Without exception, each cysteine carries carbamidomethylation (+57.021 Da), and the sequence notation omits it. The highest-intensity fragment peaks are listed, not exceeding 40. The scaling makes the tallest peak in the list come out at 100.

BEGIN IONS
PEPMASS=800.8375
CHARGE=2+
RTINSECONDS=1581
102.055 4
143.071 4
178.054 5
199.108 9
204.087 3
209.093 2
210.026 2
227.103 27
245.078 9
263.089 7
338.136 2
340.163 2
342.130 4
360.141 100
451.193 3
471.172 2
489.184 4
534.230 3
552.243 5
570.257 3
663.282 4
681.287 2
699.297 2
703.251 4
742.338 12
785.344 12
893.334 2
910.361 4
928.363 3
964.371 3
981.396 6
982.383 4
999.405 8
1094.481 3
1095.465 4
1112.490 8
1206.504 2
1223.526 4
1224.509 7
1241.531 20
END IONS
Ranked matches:
1. EPNQTENDALEPED [secure, 99%]
Backbone bonds with an ion: 8 of 13; Taxon: Homo sapiens; Neutral mass: 1599.660 Da; Residues the ladder does not order: E1-P2, N3-T5, N7-D8, E13-D14
Fragment annotation: 102.055: a1 | 199.108: a2 | 209.093: b2-H2O | 227.103: b2 | 245.078: y2-H2O | 263.089: y2 | 340.163: PNQ internal | 342.130: y3-H2O | 360.141: y3 | 451.193: b4-H2O | 471.172: y4-H2O | 489.184: y4 | 552.243: b5-H2O | 570.257: b5 | 681.287: b6-H2O | 699.297: b6 | 910.361: b8-H2O | 928.363: b8 | 981.396: b9-H2O | 982.383: b9-NH3 | 999.405: b9 | 1094.481: b10-H2O | 1095.465: b10-NH3 | 1112.490: b10 | 1223.526: b11-H2O | 1224.509: b11-NH3 | 1241.531: b11

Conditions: Origin (species): Homo sapiens. Sample conditions: genotype: wild type. The workflow contained no protease digestion step. Instrument of acquisition: Orbitrap Exploris 480.